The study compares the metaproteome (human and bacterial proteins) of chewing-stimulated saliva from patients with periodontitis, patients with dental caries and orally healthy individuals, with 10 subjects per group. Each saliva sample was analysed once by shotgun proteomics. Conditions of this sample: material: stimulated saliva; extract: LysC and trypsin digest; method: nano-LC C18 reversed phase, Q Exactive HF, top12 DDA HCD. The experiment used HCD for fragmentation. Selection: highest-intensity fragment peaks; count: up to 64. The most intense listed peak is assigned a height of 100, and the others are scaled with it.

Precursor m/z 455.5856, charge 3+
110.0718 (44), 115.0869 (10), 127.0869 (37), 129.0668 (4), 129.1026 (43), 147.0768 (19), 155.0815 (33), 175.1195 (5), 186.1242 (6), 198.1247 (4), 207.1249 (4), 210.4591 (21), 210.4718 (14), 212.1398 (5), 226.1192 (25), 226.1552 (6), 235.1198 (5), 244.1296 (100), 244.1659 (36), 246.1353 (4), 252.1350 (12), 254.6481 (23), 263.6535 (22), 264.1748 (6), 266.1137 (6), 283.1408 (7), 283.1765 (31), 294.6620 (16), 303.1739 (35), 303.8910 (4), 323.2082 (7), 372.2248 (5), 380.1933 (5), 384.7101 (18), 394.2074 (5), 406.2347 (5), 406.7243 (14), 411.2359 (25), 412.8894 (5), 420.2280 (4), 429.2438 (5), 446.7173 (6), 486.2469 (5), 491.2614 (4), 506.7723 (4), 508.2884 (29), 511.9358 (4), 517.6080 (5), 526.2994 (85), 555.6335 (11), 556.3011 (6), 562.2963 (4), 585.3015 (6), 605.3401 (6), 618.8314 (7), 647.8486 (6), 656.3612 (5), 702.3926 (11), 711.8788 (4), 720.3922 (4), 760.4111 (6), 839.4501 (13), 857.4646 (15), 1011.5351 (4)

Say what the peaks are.
110.0718 -> Imm-H; 129.1026 -> y1-H2O; 198.1247 -> a2; 226.1192 -> b2; 226.1552 -> y2-H2O; 244.1659 -> y2; 246.1353 -> b5-NH3++; 252.1350 -> internal PPG; 254.6481 -> b5++; 263.6535 -> y5++; 283.1408 -> internal PGQ; 283.1765 -> internal PKG; 372.2248 -> y3; 380.1933 -> internal PPGQ; 394.2074 -> b4-NH3; 411.2359 -> b4; 420.2280 -> b8++; 429.2438 -> y4; 491.2614 -> b5-NH3; 508.2884 -> b5; 526.2994 -> y5; 839.4501 -> b8; 857.4646 -> y8; 1011.5351 -> y10

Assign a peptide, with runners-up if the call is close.
QPKGPHPPPGQPK
Est. probability: 0.99

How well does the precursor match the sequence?
Referenced to the computed m/z of 455.5860, the error is -0.8 ppm.

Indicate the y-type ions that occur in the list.
y2, y3, y4, y5, y8 and y10.